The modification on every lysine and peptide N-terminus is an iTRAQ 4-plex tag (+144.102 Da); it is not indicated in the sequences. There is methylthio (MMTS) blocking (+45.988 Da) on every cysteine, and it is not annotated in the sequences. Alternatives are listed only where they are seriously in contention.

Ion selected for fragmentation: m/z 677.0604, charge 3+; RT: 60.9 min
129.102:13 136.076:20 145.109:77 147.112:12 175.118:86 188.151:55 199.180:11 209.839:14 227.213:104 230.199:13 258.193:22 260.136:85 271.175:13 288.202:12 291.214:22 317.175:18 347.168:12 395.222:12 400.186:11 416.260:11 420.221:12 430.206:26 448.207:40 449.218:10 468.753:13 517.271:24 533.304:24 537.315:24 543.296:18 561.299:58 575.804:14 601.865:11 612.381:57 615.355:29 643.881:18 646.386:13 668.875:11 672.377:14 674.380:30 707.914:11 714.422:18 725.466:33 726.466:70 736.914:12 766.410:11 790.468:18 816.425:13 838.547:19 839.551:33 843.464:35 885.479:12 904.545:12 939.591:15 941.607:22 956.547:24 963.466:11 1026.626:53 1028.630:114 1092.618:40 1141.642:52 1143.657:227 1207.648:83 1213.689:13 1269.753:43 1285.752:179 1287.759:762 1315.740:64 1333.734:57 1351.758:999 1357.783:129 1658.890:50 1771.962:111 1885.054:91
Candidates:
- IIWDKEIEVAQGLAR: fairly confident
Calculated monoisotopic mass: 2028.1611 Da
Precursor mass error: -0.9 ppm
Bonds covered: 11 of 14
Order taken from the database: A10-Q11, G12-A14
Peaks accounted for: whole tag 145.109; y1 175.118; a1 230.199; b1 258.193; y4 416.260; b6^2+ 537.315; y10^2+ 543.296; y6 615.355; b4 672.377; b9^2+ 707.914; y7 714.422; y12^2+ 736.914; y8 843.464; y9 956.547; b8 1315.740; y11 1357.783; y13 1658.890; y14 1771.962

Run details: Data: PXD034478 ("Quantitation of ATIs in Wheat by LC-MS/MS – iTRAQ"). Species in the dataset: Triticum aestivum and Triticum turgidum subsp. durum. The digest was prepared with trypsin. Recorded on Q Exactive HF.